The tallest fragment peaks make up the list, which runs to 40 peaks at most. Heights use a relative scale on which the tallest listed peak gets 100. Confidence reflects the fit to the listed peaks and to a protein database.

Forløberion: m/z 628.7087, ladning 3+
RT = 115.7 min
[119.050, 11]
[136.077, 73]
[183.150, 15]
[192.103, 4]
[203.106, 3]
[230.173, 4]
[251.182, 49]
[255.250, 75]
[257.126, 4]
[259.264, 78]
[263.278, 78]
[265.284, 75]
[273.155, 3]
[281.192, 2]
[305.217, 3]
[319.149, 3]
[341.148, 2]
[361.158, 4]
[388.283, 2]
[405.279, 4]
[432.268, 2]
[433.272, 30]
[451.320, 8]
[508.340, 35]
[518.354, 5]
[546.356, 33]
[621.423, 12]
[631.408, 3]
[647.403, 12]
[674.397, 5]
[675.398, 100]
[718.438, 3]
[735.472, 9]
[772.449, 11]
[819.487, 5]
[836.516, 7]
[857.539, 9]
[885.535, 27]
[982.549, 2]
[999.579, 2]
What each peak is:
- 451.320: y1 +K(+304.21)
- 508.340: y2 +G
- 621.423: y3 +L
- 735.472: y4 +N
- 836.516: y5 +T
- 999.579: y6 +Y
- 433.272: b1 +(+304.21)-Q
- 546.356: b2 +L
- 675.398: b3 +E
- 772.449: b4 +P
- 885.535: b5 +I
- 718.438: y4-17
- 819.487: y5-17
- 982.549: y6-17
- 405.279: a1
- 647.403: a3
- 857.539: a5
- 136.077: immonium Y
Leading candidate: (+304.21)-QLEPIYTNLGK(+304.21) (near certain)
PTMs: a TMTpro tag on the N-terminus and a TMTpro tag on K11 | Bonds covered: 10 of 10 | Measured neutral mass: 1883.104 Da | Order not fixed by the main ion series: none

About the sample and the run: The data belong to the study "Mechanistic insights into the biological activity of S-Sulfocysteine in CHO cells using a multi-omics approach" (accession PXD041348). The analysed material came from Cricetulus griseus. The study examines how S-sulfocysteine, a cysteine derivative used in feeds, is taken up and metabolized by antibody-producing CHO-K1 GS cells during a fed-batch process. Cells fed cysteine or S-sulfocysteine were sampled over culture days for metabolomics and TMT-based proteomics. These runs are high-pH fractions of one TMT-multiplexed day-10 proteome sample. The peptides come from proteins digested with trypsin. The data come from timsTOF Pro.